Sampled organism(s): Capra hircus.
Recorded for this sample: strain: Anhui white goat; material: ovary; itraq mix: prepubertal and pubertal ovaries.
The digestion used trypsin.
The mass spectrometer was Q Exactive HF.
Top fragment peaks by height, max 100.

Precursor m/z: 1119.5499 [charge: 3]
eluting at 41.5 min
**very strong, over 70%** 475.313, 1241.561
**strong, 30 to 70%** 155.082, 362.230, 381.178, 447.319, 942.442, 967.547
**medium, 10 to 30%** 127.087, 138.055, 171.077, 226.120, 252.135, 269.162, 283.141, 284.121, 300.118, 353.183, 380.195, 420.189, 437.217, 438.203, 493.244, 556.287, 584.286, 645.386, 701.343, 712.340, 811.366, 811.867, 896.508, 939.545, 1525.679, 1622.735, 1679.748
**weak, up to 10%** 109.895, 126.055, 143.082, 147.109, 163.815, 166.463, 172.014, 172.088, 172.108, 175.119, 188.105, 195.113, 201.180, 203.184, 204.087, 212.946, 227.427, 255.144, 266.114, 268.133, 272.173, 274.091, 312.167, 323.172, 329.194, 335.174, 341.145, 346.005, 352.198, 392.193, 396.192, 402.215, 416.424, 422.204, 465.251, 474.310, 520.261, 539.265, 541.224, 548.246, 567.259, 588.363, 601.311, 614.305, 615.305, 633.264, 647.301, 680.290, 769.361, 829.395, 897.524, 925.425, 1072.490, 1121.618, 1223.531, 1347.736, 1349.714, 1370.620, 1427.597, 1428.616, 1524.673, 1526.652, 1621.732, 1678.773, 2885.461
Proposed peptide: [iTRAQ8plex]-GLP[Oxidation]GPPGAPGPQGFQGPPGEP[Oxidation]GEP[Oxidation]GASGPMGPR, 0.75
Matched peaks:
ion	m/z
y1	175.12
y2	272.17
y3	329.19
y6	614.31
y7	701.34
y9	829.40
y10	942.44
y13	1241.56
y14	1370.62
y15	1427.60
y16	1524.67
y17	1621.73
y17++	811.37
y18	1678.77
b1	362.23
b2	475.31
b3	588.36
b4	645.39
b7	896.51
b8	967.55
b10	1121.62
y2-NH3	255.14
y3-NH3	312.17
y10-NH3	925.43
y13-H2O	1223.53
a2	447.32
int GP-CO	127.09
int P[Oxidation]G-CO	143.08
int GP	155.08
int P[Oxidation]G	171.08
int PP	195.11
int PQ	226.12
int GPP	252.14
int PGE-H2O	266.11
int GPQ	283.14
int PGE	284.12
int GEP[Oxidation]	300.12
int PPGA	323.17
int PPGE	381.18
int P[Oxidation]GPPG	422.20
int P[Oxidation]GEP[Oxidation]GA	541.22
y17++ iso1	811.87
y16 iso1	1525.68
y17 iso1	1622.74